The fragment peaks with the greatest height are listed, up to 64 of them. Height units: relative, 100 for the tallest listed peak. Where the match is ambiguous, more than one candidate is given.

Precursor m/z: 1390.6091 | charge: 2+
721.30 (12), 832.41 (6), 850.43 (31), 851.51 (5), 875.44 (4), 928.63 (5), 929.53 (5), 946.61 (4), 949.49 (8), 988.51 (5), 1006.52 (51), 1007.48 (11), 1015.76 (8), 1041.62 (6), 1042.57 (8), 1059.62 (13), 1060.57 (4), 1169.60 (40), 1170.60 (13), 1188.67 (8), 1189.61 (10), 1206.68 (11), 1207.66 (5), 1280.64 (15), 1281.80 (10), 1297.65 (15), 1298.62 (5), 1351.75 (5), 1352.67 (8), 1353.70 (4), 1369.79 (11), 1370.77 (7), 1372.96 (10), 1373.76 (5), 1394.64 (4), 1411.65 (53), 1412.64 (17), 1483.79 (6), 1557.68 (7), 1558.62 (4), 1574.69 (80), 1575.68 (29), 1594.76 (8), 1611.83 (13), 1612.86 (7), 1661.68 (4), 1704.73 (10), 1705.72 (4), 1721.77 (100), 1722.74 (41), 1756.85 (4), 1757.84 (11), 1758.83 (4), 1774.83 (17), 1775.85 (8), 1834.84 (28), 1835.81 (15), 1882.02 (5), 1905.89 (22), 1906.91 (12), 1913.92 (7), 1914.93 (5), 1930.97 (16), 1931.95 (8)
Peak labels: y6 721.30; y7 +E 850.43; y8 +V 949.49; y9 +G 1006.52; y10 +Y 1169.60; y11 +Q 1297.65; y12 +N 1411.65; y13 +Y 1574.69; y14 +F 1721.77; y15 +L 1834.84; y16 +A 1905.89; b8 875.44; b9 +A 946.61; b10 +L 1059.62; b11 +F 1206.68; b12 +Y 1369.79; b13 +N 1483.79; b14 +Q 1611.83; b15 +Y 1774.83; b17 +GV 1930.97; y7-18 832.41; y9-18 988.51; y11-17 1280.64; y12-17 1394.64; y13-17 1557.68; y14-17 1704.73; b9-18 928.63; b9-17 929.53; b10-18 1041.62; b10-17 1042.57; b11-18 1188.67; b11-17 1189.61; b12-18 1351.75; b12-17 1352.67; b14-17 1594.76; b15-18 1756.85; b15-17 1757.84; b17-17 1913.92; y7 isotope 851.51; y9 isotope 1007.48; b10 isotope 1060.57; y10 isotope 1170.60; b11 isotope 1207.66; y11 isotope 1298.62; b12-17 isotope 1353.70; b12 isotope 1370.77; y12 isotope 1412.64; y13-17 isotope 1558.62; y13 isotope 1575.68; b14 isotope 1612.86; y14-17 isotope 1705.72; y14 isotope 1722.74; b15-17 isotope 1758.83; b15 isotope 1775.85; y15 isotope 1835.81; y16 isotope 1906.91; b17-17 isotope 1914.93; b17 isotope 1931.95
Ranking:
* AFGEQLNDALFYNQYGVENDDDSR (confident, 99%)
Elemental formula: C120H170N32O45
Calculated monoisotopic mass: 2779.1998 Da
Matched intensity: 95%
Bond coverage: 11 of 23
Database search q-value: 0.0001
Order not fixed by the main ion series: A1-D8, N19-R24

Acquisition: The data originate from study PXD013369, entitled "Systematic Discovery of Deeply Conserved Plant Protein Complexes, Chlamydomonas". The sample was sourced from Chlamydomonas reinhardtii. The enzyme used for digestion was trypsin. Fragmentation was carried out by CID. Fragment masses are of low resolution, good to about 0.5 m/z.